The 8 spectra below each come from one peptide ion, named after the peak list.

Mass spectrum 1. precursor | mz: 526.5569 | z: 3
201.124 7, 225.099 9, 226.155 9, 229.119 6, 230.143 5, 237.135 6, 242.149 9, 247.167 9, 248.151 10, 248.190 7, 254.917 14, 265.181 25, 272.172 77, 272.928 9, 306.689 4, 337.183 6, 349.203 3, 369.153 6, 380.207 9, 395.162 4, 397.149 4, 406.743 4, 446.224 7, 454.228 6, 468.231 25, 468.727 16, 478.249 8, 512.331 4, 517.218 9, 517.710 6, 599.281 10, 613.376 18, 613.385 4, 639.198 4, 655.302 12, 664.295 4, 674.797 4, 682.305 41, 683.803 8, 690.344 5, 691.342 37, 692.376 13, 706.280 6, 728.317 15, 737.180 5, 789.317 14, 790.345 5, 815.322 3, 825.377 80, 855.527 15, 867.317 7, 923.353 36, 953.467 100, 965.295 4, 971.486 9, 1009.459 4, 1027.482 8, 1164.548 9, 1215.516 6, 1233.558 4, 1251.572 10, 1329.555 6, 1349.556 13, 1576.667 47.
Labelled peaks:
265.181,y_2 +NK[Label:2H(4)]
380.207,y_3 +D
512.331,y_4 +K[Label:2H(4)]
613.376,y_5 +T
1349.556,y_11
229.119,b_2 +LD
965.295,b_8
248.151,y_2-NH3
1027.482,y_9-H3PO4
1164.548,y_10-H3PO4
1251.572,y_11-H3PO4
683.803,y_12-H3PO4^2
867.317,b_8-H3PO4
1215.516,b_11-H3PO4
1329.555,b_12-H3PO4
201.124,a_2
Peptide matches:
#1 LDSHS[Phospho]DDDTK[Label:2H(4)]DNK[Label:2H(4)]	high
#2 LDS[Phospho]HSDDDTK[Label:2H(4)]DNK[Label:2H(4)]	very low
Too few site-determining ions to place the modification firmly.
Theoretical neutral mass: 1576.6494 Da
Precursor error: -0.3 ppm
Backbone bonds with an ion: 5 of 12
Precursor neutral mass: 1576.649 Da

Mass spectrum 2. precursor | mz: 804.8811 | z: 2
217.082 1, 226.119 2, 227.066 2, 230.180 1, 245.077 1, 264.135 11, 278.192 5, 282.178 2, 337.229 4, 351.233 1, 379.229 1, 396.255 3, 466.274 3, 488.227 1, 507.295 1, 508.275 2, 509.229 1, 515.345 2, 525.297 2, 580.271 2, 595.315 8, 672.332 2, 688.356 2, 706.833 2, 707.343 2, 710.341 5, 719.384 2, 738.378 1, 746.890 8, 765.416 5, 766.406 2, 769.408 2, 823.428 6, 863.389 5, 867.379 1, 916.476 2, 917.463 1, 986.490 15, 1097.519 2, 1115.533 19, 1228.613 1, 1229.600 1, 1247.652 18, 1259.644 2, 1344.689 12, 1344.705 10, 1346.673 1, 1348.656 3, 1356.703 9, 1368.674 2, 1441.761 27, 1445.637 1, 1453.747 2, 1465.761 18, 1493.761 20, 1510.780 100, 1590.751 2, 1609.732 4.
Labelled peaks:
337.229,y_3 +GVR[Label:13C(6)]
466.274,y_4 +E
595.315,y_5 +E
710.341,y_6 +D
823.428,y_7 +I
986.490,y_8 +Y
1115.533,y_9 +E
1247.652,y_10 +K[Label:2H(4)]
1344.705,y_11 +P
1441.761,y_12 +P
1097.519,y_9-H2O
264.135,b_3-H3PO4
396.255,b_4-H3PO4
525.297,b_5-H3PO4
688.356,b_6-H3PO4
916.476,b_8-H3PO4
Peptide matches:
#1 S[Phospho]PPK[Label:2H(4)]EYIDEEGVR[Label:13C(6)]	very high
Theoretical neutral mass: 1607.7478 Da
Precursor error: -0.1 ppm
Backbone bonds with an ion: 10 of 12
Precursor neutral mass: 1607.748 Da

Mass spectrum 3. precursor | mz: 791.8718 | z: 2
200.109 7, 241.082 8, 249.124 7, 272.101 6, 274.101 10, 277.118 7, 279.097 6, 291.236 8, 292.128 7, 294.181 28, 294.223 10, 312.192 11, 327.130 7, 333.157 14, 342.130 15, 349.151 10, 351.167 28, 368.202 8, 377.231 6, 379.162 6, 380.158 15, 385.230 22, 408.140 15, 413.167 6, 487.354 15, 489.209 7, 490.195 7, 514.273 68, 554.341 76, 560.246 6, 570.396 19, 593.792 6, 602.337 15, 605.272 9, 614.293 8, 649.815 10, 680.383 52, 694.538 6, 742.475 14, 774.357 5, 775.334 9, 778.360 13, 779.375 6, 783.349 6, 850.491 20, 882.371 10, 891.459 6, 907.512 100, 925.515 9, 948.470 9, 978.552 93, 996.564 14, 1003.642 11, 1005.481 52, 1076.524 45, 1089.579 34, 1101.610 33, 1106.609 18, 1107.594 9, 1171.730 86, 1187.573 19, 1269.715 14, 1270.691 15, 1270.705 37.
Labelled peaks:
294.223,y_2 +LR[Label:13C(6)]
554.341,y_4 +PY
778.360,y_6 +GS[Phospho]
948.470,y_8 +GL
1005.481,y_9 +G
1076.524,y_10 +A
379.162,b_4
680.383,y_6-H3PO4
850.491,y_8-H3PO4
907.512,y_9-H3PO4
978.552,y_10-H3PO4
1106.609,y_11-H3PO4
593.792,y_11-H2O^2
489.209,b_5-H2O
490.195,b_5-NH3
560.246,b_6-H2O
351.167,a_4
292.128,internal-YQ
349.151,internal-GYQ
Peptide matches:
#1 GTGYQAGGLGS[Phospho]PYLR[Label:13C(6)]	very high
Theoretical neutral mass: 1581.7284 Da
Precursor error: +0.4 ppm
Backbone bonds with an ion: 7 of 14
Precursor neutral mass: 1581.729 Da

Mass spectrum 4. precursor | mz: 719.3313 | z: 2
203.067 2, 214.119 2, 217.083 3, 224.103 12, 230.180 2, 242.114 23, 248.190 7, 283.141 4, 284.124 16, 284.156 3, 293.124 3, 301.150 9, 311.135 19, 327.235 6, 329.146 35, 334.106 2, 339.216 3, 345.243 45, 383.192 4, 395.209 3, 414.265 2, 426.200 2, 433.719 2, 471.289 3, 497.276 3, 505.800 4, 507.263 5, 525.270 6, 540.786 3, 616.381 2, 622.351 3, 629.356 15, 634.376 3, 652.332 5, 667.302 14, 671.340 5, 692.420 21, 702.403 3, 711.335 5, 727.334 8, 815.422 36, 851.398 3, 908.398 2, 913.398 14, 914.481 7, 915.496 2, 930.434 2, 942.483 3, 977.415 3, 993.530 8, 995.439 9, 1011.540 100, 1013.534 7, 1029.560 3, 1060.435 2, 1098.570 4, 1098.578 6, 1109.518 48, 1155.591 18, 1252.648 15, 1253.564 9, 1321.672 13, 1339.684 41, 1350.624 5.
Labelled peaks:
248.190,y_2 +PK[Label:2H(4)]
345.243,y_3 +P
727.334,y_7
913.398,y_9 +GE
1109.518,y_11 +PV
1253.564,y_13 +GS
1350.624,y_14 +P
242.114,b_3 +SPG
329.146,b_4 +S
426.200,b_5 +P
525.270,b_6 +V
711.335,b_8 +GE
230.180,y_2-H2O
327.235,y_3-H2O
414.265,y_4-H3PO4
471.289,y_5-H3PO4
629.356,y_7-H3PO4
815.422,y_9-H3PO4
914.481,y_10-H3PO4
1011.540,y_11-H3PO4
1098.570,y_12-H3PO4
1155.591,y_13-H3PO4
1252.648,y_14-H3PO4
667.302,y_14-NH3^2
224.103,b_3-H2O
311.135,b_4-H2O
851.398,b_10-H2O
995.439,b_12-H3PO4
214.119,a_3
301.150,a_4
497.276,a_6
383.192,internal-PVGE
Peptide matches:
#1 SPGSPVGEGTGS[Phospho]PPK[Label:2H(4)]	high
Theoretical neutral mass: 1436.6486 Da
Precursor error: -0.4 ppm
Backbone bonds with an ion: 9 of 14
Precursor neutral mass: 1436.648 Da

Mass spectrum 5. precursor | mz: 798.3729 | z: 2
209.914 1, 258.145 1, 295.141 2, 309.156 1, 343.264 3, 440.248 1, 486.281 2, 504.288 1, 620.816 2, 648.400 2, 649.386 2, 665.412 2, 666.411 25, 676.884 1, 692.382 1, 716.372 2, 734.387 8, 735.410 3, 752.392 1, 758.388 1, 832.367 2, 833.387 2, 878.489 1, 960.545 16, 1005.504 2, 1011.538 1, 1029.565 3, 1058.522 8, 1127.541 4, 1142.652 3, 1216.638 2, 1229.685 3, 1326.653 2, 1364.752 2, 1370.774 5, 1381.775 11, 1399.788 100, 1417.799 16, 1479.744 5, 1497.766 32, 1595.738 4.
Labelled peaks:
343.264,y_2 +R[Label:13C(6)]R[Label:13C(6)]
666.411,y_5 +PPE
1058.522,y_8 +PQS[Phospho]
258.145,b_3 +GLS
648.400,y_5-H2O
649.386,y_5-NH3
960.545,y_8-H3PO4
1127.541,y_9-H3PO4
620.816,y_10-H3PO4^2
440.248,b_5-H3PO4
832.367,b_8-H3PO4
1595.738,prec
Peptide matches:
#1 GLSLS[Phospho]PQS[Phospho]PPER[Label:13C(6)]R[Label:13C(6)]	high
Theoretical neutral mass: 1594.7308 Da
Precursor error: +0.3 ppm
Backbone bonds with an ion: 4 of 12
Precursor neutral mass: 1594.731 Da

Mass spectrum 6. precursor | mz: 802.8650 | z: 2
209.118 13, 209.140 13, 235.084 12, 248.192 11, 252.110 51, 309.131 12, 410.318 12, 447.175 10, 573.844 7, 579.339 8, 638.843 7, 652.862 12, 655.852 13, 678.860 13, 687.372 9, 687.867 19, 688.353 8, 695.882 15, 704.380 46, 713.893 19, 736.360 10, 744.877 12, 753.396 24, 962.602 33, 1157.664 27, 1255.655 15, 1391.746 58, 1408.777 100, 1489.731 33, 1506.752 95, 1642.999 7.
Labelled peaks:
248.192,y_2 +PK[Label:2H(4)]
410.318,y_3 +R[Label:13C(6)]
962.602,y_8
252.110,b_2 +NH
309.131,b_3 +G
1255.655,y_11-H3PO4
235.084,b_2-NH3
Peptide matches:
#1 NHGS[Phospho]S[Phospho]PEQVVR[Label:13C(6)]PK[Label:2H(4)]	high
Theoretical neutral mass: 1603.7154 Da
Precursor error: +0.0 ppm
Backbone bonds with an ion: 5 of 12
Precursor neutral mass: 1603.715 Da

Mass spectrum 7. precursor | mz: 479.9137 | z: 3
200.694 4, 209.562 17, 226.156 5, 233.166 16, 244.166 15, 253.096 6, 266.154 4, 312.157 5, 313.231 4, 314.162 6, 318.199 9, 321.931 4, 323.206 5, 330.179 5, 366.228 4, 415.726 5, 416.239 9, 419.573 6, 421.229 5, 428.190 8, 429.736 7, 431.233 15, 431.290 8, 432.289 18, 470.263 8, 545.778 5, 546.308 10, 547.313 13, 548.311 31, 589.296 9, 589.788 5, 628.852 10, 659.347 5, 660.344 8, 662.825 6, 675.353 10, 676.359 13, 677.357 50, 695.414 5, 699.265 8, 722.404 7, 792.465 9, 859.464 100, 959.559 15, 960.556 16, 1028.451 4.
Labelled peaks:
366.228,y_3 +SQK[Label:2H(4)]
722.404,y_6 +QDL
859.464,y_7 +H
545.778,y_10^2 +GSS
589.296,y_11^2 +S
662.825,y_12^2 +F
421.229,y_7-H2O^2
330.179,b_3-H2O
233.166,a_2
Peptide matches:
#1 IFSGSSHQDLSQK[Label:2H(4)]	very high
Theoretical neutral mass: 1436.7198 Da
Precursor error: -0.3 ppm
Backbone bonds with an ion: 6 of 12
Precursor neutral mass: 1436.719 Da

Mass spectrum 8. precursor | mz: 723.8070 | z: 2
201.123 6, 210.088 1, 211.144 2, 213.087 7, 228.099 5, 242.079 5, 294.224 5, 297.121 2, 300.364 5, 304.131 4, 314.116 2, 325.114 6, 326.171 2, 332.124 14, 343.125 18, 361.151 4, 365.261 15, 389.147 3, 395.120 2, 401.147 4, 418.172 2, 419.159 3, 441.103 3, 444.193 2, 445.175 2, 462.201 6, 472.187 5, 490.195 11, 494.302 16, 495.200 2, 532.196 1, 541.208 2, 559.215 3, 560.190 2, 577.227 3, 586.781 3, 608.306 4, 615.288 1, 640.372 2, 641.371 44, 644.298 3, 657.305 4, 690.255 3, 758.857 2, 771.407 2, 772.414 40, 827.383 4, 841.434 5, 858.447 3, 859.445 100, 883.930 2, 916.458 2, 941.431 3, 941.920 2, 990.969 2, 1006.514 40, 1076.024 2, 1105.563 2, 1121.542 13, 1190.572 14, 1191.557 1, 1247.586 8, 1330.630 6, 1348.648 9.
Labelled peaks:
294.224,y_2 +LR[Label:13C(6)]
365.261,y_3 +A
494.302,y_4 +E
641.371,y_5 +F
772.414,y_6 +M
859.445,y_7 +S
1006.514,y_8 +F
1121.542,y_9 +D
441.103,b_4
841.434,y_7-H2O
1190.572,y_10-H3PO4
1247.586,y_11-H3PO4
228.099,b_3-H3PO4
343.125,b_4-H3PO4
490.195,b_5-H3PO4
577.227,b_6-H3PO4
Peptide matches:
#1 TGS[Phospho]DFSMFEALR[Label:13C(6)]	high
#2 T[Phospho]GSDFSMFEALR[Label:13C(6)]	very low
Too few site-determining ions to place the modification firmly.
Theoretical neutral mass: 1445.5994 Da
Precursor error: +0.1 ppm
Backbone bonds with an ion: 8 of 11
Precursor neutral mass: 1445.599 Da

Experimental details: The origin of the sample is Homo sapiens. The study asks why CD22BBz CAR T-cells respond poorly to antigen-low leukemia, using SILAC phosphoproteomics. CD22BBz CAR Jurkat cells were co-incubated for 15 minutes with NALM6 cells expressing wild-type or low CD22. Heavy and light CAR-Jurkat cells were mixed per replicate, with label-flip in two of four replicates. Digestion enzyme: trypsin. The experiment used Q Exactive HF-X as its mass spectrometer. The software merged each recognised isotope cluster into one peak at charge 1.